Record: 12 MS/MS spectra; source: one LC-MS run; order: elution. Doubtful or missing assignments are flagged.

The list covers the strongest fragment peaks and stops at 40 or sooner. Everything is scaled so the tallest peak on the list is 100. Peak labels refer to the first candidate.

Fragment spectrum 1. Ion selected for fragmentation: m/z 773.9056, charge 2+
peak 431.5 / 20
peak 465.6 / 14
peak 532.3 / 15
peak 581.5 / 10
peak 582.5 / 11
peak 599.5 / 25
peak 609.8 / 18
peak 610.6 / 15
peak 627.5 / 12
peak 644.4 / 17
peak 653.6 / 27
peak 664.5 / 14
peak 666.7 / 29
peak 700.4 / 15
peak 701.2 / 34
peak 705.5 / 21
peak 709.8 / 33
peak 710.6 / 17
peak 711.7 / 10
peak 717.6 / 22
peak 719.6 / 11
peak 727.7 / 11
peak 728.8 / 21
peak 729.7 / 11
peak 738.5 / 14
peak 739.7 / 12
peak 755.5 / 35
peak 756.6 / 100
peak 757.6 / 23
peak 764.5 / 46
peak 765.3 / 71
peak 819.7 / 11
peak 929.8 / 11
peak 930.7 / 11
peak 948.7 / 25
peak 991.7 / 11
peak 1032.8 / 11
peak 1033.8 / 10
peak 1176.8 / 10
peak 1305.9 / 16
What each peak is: -
Call: none found
Measured neutral mass: 1545.797 Da

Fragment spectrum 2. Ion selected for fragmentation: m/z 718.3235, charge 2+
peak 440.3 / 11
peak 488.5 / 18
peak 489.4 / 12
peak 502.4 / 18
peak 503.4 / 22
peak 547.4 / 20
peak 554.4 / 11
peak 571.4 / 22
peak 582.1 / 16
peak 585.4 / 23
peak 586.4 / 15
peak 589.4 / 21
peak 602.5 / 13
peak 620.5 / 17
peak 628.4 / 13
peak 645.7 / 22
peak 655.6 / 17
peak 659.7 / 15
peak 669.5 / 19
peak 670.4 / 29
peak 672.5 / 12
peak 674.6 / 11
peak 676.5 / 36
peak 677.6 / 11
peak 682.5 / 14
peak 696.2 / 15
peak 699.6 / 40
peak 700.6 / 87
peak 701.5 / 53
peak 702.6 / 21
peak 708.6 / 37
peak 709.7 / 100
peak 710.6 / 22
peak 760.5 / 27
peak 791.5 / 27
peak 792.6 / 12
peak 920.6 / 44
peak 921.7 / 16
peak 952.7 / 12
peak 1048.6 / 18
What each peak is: 547.4: y5 | 676.5: y6 | 791.5: y7 | 920.6: y8 | 1048.6: y9 | 582.1: y10++ | 760.5: b6 | 628.4: b5-NH3 | 709.7: prec-H2O++ | 677.6: y6 iso1 | 792.6: y7 iso1 | 921.7: y8 iso1
Call: (fo)-NMNKEDEGEITK (0.75)
Measured neutral mass: 1434.632 Da

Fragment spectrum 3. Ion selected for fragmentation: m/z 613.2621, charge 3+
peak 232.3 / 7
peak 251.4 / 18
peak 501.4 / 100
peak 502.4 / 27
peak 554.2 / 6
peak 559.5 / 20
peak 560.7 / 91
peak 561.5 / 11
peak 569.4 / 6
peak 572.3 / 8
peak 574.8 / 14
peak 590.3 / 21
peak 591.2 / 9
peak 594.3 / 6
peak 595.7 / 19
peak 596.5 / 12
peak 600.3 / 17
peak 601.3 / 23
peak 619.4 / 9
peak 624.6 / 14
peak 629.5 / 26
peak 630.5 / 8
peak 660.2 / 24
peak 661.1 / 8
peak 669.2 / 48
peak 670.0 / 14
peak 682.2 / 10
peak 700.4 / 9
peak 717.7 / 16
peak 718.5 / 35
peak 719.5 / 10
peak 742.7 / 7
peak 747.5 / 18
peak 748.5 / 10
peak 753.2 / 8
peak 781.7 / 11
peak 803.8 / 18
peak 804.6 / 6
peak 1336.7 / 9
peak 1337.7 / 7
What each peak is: 232.3: y2 | 501.4: y5 | 251.4: y5++ | 560.7: y10++ | 590.3: b5 | 669.2: b12++ | 753.2: b14++ | 803.8: b15++ | 572.3: b5-H2O | 700.4: b7-H2O | 619.4: a6 | 660.2: y13++ or b12-H2O++ | 502.4: y5 iso1 | 591.2: b5 iso1
Call: EQC(cam)TAGAGC(cam)C(cam)LQ(deam)PATGR (0.65); else EQ(deam)C(cam)TAGAGC(cam)C(cam)LQPATGR (0.10)
Same sequence; the site is what is uncertain.
Measured neutral mass: 1836.764 Da

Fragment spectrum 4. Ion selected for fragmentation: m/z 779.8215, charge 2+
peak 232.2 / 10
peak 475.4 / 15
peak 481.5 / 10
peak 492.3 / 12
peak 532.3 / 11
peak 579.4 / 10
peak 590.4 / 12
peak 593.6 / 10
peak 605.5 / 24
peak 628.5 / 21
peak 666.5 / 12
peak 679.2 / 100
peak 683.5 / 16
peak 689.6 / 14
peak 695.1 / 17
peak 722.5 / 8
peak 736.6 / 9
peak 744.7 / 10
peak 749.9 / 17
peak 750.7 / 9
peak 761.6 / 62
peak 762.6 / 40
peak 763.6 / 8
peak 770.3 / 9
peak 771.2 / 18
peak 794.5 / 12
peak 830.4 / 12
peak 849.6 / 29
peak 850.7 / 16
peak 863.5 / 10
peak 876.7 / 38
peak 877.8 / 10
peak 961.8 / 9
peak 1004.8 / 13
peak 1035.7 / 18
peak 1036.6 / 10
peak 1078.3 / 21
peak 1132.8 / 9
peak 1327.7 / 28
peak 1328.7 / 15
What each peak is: 232.2: y2 | 475.4: y4 | 590.4: y5 | 689.6: y6 | 849.6: y7 | 1035.7: y8 | 605.5: y9++ | 679.2: y10++ | 736.6: y11++ | 1327.7: b10 | 771.2: prec-H2O++ | 850.7: y7 iso1 | 1036.6: y8 iso1 | 1328.7: b10 iso1
Call: SDFC(pam)WC(cam)VDKDGR (0.90)
PTMs: propionamide on C4 and carbamidomethylation on C6
Error: -3.6 ppm
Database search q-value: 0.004
Protein match: Nidogen-2 (NID2, Q14112)
Measured neutral mass: 1557.628 Da

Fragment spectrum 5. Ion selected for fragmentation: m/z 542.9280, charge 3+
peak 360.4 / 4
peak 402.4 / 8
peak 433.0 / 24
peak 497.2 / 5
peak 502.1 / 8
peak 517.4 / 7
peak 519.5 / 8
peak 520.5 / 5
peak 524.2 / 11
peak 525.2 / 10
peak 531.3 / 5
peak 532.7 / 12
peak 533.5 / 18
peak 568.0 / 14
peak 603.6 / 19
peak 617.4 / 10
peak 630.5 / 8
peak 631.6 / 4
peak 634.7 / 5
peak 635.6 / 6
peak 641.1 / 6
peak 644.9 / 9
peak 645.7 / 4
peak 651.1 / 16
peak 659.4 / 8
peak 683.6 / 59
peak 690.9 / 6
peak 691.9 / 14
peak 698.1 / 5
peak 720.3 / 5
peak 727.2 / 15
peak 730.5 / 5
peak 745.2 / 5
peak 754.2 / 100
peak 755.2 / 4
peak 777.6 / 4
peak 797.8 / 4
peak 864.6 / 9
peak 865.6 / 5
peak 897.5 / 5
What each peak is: 360.4: y3 | 617.4: y6 | 730.5: y7 | 524.2: y10++ | 603.6: y12++ | 683.6: y13++ | 897.5: b8 | 568.0: y11++ or b11-H2O++ | 727.2: y14++ or b14++
Call: C(pam)SC(cam)ASGFLLAADGKR (0.75)
Measured neutral mass: 1625.762 Da

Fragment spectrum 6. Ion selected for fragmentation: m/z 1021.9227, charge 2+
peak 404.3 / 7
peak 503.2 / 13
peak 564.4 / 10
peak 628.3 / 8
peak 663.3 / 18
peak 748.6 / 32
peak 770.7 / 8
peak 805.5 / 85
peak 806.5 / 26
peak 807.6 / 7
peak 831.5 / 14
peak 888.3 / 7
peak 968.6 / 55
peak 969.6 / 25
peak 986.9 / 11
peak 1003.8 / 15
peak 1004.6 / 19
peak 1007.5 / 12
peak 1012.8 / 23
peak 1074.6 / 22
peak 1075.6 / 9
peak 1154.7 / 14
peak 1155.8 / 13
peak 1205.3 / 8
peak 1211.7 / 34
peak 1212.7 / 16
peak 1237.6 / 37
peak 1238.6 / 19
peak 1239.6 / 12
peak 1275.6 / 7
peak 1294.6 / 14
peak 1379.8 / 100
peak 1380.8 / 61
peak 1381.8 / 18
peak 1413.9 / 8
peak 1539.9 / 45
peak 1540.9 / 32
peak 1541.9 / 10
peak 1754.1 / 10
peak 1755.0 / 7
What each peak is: 564.4: y4 | 748.6: y6 | 805.5: y7 | 968.6: y8 | 1154.7: y9 | 1211.7: y10 | 1379.8: y12 | 1539.9: y13 | 770.7: y13++ | 1754.1: y15 | 503.2: b4 | 663.3: b5 | 831.5: b7 | 1074.6: b9 | 1237.6: b10 | 1294.6: b11 | 1012.8: prec-H2O++ | 806.5: y7 iso1 | 969.6: y8 iso1 | 1075.6: b9 iso1 | 1155.8: y9 iso1 | 1212.7: y10 iso1 | 1238.6: b10 iso1 | 1380.8: y12 iso1 | 1540.9: y13 iso1 | 1755.0: y15 iso1
Call: C(cam)QDVC(cam)PAGWYGPSC(cam)QTR selected as M+1 (0.99)
PTMs: carbamidomethylation on C1, carbamidomethylation on C5 and carbamidomethylation on C14
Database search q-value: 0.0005
Protein match: Multiple epidermal growth factor-like domains protein 6 (MEGF6, O75095)
Measured neutral mass: 2041.831 Da (M+1 peak)

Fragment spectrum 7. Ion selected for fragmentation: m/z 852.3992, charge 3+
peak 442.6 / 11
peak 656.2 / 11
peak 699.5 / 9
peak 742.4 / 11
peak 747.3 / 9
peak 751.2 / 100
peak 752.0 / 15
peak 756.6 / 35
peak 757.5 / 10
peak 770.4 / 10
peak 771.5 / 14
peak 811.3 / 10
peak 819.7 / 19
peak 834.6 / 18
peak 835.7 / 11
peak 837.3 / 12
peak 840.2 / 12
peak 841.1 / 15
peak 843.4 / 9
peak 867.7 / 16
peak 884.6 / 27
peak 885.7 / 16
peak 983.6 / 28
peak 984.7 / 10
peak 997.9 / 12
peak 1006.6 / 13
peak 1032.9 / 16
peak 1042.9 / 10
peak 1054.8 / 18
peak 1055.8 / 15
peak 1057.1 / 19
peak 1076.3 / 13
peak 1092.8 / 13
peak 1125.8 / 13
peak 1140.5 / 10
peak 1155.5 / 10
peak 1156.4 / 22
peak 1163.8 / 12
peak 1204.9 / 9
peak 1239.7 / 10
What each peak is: -
Call: not identified
Measured neutral mass: 2554.176 Da

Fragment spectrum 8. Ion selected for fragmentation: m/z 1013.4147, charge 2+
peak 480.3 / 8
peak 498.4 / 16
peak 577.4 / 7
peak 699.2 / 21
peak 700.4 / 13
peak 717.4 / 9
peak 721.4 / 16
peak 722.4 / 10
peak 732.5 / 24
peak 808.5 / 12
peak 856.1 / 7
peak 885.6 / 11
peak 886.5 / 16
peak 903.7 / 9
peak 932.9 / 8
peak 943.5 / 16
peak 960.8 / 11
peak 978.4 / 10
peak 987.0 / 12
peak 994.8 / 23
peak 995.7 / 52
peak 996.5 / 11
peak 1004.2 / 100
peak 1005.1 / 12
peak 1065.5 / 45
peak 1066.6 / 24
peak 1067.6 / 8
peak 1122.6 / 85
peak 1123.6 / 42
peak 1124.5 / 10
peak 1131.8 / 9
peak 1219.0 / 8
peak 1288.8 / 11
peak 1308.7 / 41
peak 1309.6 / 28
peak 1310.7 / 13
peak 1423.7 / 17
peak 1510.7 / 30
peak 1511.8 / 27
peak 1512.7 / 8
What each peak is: 577.4: y5 | 721.4: y7 | 808.5: y8 | 1065.5: y10 | 1122.6: y11 | 1308.7: y12 | 1423.7: y13 | 1510.7: y14 | 856.1: y16++ | 717.4: b6 | 903.7: b7 | 498.4: b4-NH3 | 885.6: b7-H2O | 886.5: b7-NH3 | 943.5: b8-NH3 | 1004.2: prec-H2O++ | 722.4: y7 iso1 | 1066.6: y10 iso1 | 1123.6: y11 iso1 | 1309.6: y12 iso1 | 1511.8: y14 iso1
Call: QWTVSDWGPC(cam)SGSC(cam)GQGR selected as M+1 (0.85)
PTMs: carbamidomethylation on C10 and carbamidomethylation on C14
Protein match: ADAMTS-like protein 2 (ADAMTSL2, Q86TH1)
Measured neutral mass: 2024.815 Da (M+1 peak)

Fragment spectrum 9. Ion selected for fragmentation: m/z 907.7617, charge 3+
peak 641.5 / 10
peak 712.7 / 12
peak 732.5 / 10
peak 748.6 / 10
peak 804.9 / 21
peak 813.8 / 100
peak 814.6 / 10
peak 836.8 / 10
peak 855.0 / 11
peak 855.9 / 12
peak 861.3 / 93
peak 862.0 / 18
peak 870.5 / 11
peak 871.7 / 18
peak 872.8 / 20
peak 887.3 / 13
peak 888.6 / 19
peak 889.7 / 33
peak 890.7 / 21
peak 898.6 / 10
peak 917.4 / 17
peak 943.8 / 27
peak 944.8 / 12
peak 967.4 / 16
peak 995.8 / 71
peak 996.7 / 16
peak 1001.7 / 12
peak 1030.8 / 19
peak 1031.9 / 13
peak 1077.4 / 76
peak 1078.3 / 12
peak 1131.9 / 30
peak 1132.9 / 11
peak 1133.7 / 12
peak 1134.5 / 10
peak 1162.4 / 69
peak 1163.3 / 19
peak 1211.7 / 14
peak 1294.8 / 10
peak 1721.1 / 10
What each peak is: 870.5: y8 | 861.3: y15++ | 967.4: y17++ | 995.8: y18++ | 1077.4: y19++ | 1133.7: y20++ | 1162.4: y21++ | 1211.7: y22++ | 888.6: b9 | 1001.7: b10 | 732.5: b7 or y13-NH3++ | 917.4: y16++ or b17-H2O++
Call: SPDVGLYGVIPE(me)C(cam)GETYHSDLAEAK (0.15); else SPDVGLYGVIPEC(cam)GE(me)TYHSDLAEAK (0.15)
Same sequence; the site is what is uncertain.
Measured neutral mass: 2720.263 Da

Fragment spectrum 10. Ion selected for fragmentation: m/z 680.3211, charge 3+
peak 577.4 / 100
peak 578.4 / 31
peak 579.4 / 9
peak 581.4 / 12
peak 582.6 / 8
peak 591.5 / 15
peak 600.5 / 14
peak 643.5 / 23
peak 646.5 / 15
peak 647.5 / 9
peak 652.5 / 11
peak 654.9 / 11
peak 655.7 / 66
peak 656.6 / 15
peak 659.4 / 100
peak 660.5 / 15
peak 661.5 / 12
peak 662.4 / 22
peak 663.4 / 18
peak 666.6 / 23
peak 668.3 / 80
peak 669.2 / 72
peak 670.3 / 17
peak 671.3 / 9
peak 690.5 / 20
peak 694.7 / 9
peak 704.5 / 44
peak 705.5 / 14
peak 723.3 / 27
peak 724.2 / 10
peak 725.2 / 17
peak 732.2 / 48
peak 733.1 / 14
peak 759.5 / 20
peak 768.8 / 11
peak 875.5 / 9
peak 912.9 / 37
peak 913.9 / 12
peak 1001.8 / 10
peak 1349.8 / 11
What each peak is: -
Call: no peptide assigned
Measured neutral mass: 2037.941 Da

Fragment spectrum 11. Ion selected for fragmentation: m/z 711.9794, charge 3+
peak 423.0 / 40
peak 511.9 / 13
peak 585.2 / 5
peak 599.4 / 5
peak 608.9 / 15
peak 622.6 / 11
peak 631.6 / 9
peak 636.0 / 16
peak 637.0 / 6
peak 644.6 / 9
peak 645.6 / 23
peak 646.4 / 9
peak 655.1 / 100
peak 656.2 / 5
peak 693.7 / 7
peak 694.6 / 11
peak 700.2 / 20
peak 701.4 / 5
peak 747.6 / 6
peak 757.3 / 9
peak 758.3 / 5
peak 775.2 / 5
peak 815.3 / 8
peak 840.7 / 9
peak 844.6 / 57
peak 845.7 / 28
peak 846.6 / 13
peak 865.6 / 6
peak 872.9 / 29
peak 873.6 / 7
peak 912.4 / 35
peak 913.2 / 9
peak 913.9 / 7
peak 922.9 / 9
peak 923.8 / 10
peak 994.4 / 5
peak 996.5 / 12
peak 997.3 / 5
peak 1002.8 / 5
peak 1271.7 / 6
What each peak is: -
Call: unknown
Measured neutral mass: 2132.916 Da

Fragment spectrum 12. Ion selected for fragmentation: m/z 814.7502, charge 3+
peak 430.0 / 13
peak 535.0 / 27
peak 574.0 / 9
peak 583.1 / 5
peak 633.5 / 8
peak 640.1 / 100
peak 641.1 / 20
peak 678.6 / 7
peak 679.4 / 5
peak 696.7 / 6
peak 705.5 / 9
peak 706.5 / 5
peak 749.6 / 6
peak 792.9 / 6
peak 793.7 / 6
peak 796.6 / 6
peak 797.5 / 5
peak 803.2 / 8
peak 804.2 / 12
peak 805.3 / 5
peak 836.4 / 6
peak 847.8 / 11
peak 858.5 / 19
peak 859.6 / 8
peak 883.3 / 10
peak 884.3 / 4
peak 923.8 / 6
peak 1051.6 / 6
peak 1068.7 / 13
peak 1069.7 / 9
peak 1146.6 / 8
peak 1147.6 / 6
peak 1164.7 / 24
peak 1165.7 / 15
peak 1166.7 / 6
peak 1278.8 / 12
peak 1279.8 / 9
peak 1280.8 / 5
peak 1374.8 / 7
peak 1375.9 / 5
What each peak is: 633.5: y5 | 858.5: y7 | 430.0: y7++ | 1068.7: y9 | 535.0: y9++ | 1278.8: y11 | 640.1: y11++ | 696.7: y12++ | 804.2: y14++ | 847.8: y15++ | 883.3: y16++ | 678.6: b6 | 749.6: b7 | 836.4: b8 | 1051.6: b10 | 1164.7: b11 | 583.1: b11++ | 1374.8: b13 | 923.8: y17-H2O++ | 1146.6: b11-H2O | 574.0: b11-H2O++ | 859.6: y7 iso1 | 1069.7: y9 iso1 | 1165.7: b11 iso1 | 1279.8: y11 iso1 | 1375.9: b13 iso1
Call: SEFSQVASNTIPLPLPQPNTC(pam)K (0.35)
Measured neutral mass: 2441.229 Da

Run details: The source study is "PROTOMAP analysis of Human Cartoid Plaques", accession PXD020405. The sample analysed here came from Homo sapiens. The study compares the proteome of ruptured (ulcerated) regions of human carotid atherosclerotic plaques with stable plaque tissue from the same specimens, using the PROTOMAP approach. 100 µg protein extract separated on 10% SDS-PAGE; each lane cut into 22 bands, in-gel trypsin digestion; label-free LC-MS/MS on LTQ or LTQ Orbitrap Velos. Experimental condition: material: carotid atherosclerotic plaque tissue; clinical group: carotid atherosclerosis; method: SDS-PAGE in-gel tryptic digest, label-free LC-MS/MS; fraction: gel band 3. Proteolytic enzyme: trypsin. Which fragmentation method? CID. MS2 resolution: low (0.5 m/z tolerance).